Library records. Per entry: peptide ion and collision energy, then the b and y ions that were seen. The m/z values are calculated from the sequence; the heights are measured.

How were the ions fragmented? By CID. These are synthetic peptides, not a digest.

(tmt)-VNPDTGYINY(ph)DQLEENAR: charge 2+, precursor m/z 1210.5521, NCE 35
x 360.199 | ab 5.0 | ion y3
x 443.282 | ab 44.0 | ion b2
x 489.242 | ab 15.0 | ion y4
x 540.334 | ab 4.0 | ion b3
x 618.284 | ab 14.0 | ion y5
x 655.361 | ab 100.0 | ion b4
x 722.809 | ab 1.0 | ion y11++
x 731.368 | ab 10.0 | ion y6
x 756.409 | ab 15.0 | ion b5
x 804.341 | ab 1.0 | ion y12++
x 813.430 | ab 11.0 | ion b6
x 832.851 | ab 1.0 | ion y13++
x 859.427 | ab 90.0 | ion y7
x 883.375 | ab 1.0 | ion y14++
x 940.889 | ab 3.0 | ion y15++
x 974.454 | ab 12.0 | ion y8
x 976.494 | ab 28.0 | ion b7
x 989.415 | ab 4.0 | ion y16++
x 1046.436 | ab 6.0 | ion y17++
x 1089.578 | ab 30.0 | ion b8
x 1217.483 | ab 5.0 | ion y9
x 1331.526 | ab 33.0 | ion y10
x 1444.610 | ab 25.0 | ion y11
x 1446.650 | ab 10.0 | ion b10
x 1561.677 | ab 69.0 | ion b11
x 1607.674 | ab 11.0 | ion y12
x 1664.695 | ab 23.0 | ion y13
x 1689.736 | ab 7.0 | ion b12
x 1765.743 | ab 77.0 | ion y14
x 1802.820 | ab 6.0 | ion b13
x 1880.770 | ab 11.0 | ion y15
x 1931.863 | ab 14.0 | ion b14
x 1977.823 | ab 42.0 | ion y16

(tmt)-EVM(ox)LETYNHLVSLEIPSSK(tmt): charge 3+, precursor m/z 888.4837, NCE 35
x 376.276 | ab 3.0 | ion y1
x 445.263 | ab 1.0 | ion y6++
x 463.308 | ab 3.0 | ion y2
x 550.340 | ab 3.0 | ion y3
x 647.393 | ab 100.0 | ion y4
x 681.832 | ab 17.0 | ion b9++
x 719.927 | ab 1.0 | ion y11++
x 738.374 | ab 23.0 | ion b10++
x 760.477 | ab 20.0 | ion y5
x 787.908 | ab 64.0 | ion b11++
x 831.424 | ab 11.0 | ion b12++
x 847.443 | ab 7.0 | ion b5
x 889.519 | ab 1.0 | ion y6
x 909.004 | ab 1.0 | ion y14++
x 948.491 | ab 2.0 | ion b6
x 952.487 | ab 47.0 | ion b14++
x 1002.603 | ab 8.0 | ion y7
x 1009.029 | ab 88.0 | ion b15++
x 1057.556 | ab 2.0 | ion b16++
x 1089.635 | ab 23.0 | ion y8
x 1111.554 | ab 2.0 | ion b7
x 1144.588 | ab 1.0 | ion b18++
x 1153.119 | ab 1.0 | ion y18++
x 1188.704 | ab 16.0 | ion y9
x 1225.597 | ab 7.0 | ion b8
x 1301.788 | ab 3.0 | ion y10
x 1362.656 | ab 2.0 | ion b9

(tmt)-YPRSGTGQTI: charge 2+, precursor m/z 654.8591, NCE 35
x 233.150 | ab 5.0 | ion y2
x 393.234 | ab 44.0 | ion b1
x 395.724 | ab 1.0 | ion b5++
x 446.248 | ab 3.0 | ion b6++
x 474.759 | ab 7.0 | ion b7++
x 490.286 | ab 1.0 | ion b2
x 538.788 | ab 40.0 | ion b8++
x 576.299 | ab 9.0 | ion y6
x 589.312 | ab 61.0 | ion b9++
x 663.331 | ab 1.0 | ion y7
x 733.419 | ab 1.0 | ion b4
x 819.432 | ab 2.0 | ion y8
x 891.489 | ab 2.0 | ion b6
x 916.485 | ab 100.0 | ion y9
x 948.510 | ab 4.0 | ion b7
x 1076.569 | ab 11.0 | ion b8
x 1177.616 | ab 1.0 | ion b9

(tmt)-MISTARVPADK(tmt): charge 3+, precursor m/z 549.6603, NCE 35
x 330.200 | ab 10.0 | ion y4++
x 361.211 | ab 7.0 | ion b1
x 376.276 | ab 47.0 | ion y1
x 445.260 | ab 49.0 | ion b6++
x 457.785 | ab 2.0 | ion y6++
x 474.295 | ab 7.0 | ion b2
x 491.303 | ab 8.0 | ion y2
x 493.303 | ab 3.0 | ion y7++
x 494.794 | ab 5.0 | ion b7++
x 543.321 | ab 7.0 | ion b8++
x 561.327 | ab 3.0 | ion b3
x 562.340 | ab 6.0 | ion y3
x 578.839 | ab 3.0 | ion b9++
x 587.343 | ab 17.0 | ion y9++
x 636.353 | ab 100.0 | ion b10++
x 643.885 | ab 25.0 | ion y10++
x 659.393 | ab 40.0 | ion y4
x 662.374 | ab 6.0 | ion b4
x 733.412 | ab 5.0 | ion b5
x 758.461 | ab 11.0 | ion y5

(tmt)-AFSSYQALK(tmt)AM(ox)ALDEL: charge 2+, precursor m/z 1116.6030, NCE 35
x 448.276 | ab 6.8 | ion b2
x 535.308 | ab 5.4 | ion b3
x 622.340 | ab 6.8 | ion b4
x 727.924 | ab 40.6 | ion b9++
x 763.443 | ab 39.2 | ion b10++
x 785.403 | ab 8.1 | ion b5
x 805.937 | ab 10.8 | ion y12++
x 836.960 | ab 13.5 | ion b11++
x 872.479 | ab 14.9 | ion b12++
x 913.462 | ab 18.9 | ion b6
x 929.021 | ab 14.9 | ion b13++
x 984.499 | ab 20.3 | ion b7
x 986.534 | ab 100.0 | ion b14++
x 1051.056 | ab 24.3 | ion b15++
x 1097.583 | ab 13.5 | ion b8
x 1135.623 | ab 6.8 | ion y8
x 1248.707 | ab 5.4 | ion y9
x 1319.744 | ab 5.4 | ion y10
x 1447.803 | ab 2.7 | ion y11
x 1454.841 | ab 14.9 | ion b9
x 1525.878 | ab 8.1 | ion b10
x 1610.866 | ab 1.4 | ion y12
x 1697.898 | ab 1.4 | ion y13
x 1784.930 | ab 2.7 | ion y14
x 1931.999 | ab 1.4 | ion y15

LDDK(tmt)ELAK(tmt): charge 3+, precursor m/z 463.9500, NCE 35
x 229.118 | ab 4.0 | ion b2
x 280.702 | ab 4.0 | ion y3++
x 344.145 | ab 4.0 | ion b3
x 345.223 | ab 2.0 | ion y4++
x 351.205 | ab 9.0 | ion b4++
x 376.276 | ab 36.0 | ion y1
x 415.727 | ab 31.0 | ion b5++
x 447.313 | ab 100.0 | ion y2
x 472.269 | ab 26.0 | ion b6++
x 507.787 | ab 23.0 | ion b7++
x 523.852 | ab 3.0 | ion y5++
x 560.397 | ab 19.0 | ion y3
x 581.366 | ab 9.0 | ion y6++
x 638.879 | ab 2.0 | ion y7++
x 689.440 | ab 3.0 | ion y4
x 701.403 | ab 4.0 | ion b4
x 830.446 | ab 6.0 | ion b5

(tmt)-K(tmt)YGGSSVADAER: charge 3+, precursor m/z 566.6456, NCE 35
x 175.119 | ab 4.0 | ion y1
x 294.218 | ab 2.0 | ion b1++
x 375.199 | ab 29.0 | ion y3
x 375.749 | ab 7.0 | ion b2++
x 404.260 | ab 2.0 | ion b3++
x 432.771 | ab 1.0 | ion b4++
x 476.287 | ab 2.0 | ion b5++
x 490.226 | ab 1.0 | ion y4
x 519.803 | ab 12.0 | ion b6++
x 556.254 | ab 1.0 | ion y11++
x 569.337 | ab 2.0 | ion b7++
x 604.856 | ab 9.0 | ion b8++
x 660.331 | ab 1.0 | ion y6
x 662.369 | ab 100.0 | ion b9++
x 697.888 | ab 12.0 | ion b10++
x 747.363 | ab 1.0 | ion y7
x 762.409 | ab 23.0 | ion b11++
x 948.438 | ab 2.0 | ion y10
x 1111.501 | ab 1.0 | ion y11

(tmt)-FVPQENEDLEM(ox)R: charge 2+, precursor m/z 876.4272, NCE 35
x 377.239 | ab 57.1 | ion b1
x 476.307 | ab 100.0 | ion b2
x 564.281 | ab 28.6 | ion y4
x 830.461 | ab 28.6 | ion b5
x 1188.573 | ab 71.4 | ion b8
x 1276.547 | ab 85.7 | ion y10
x 1430.700 | ab 28.6 | ion b10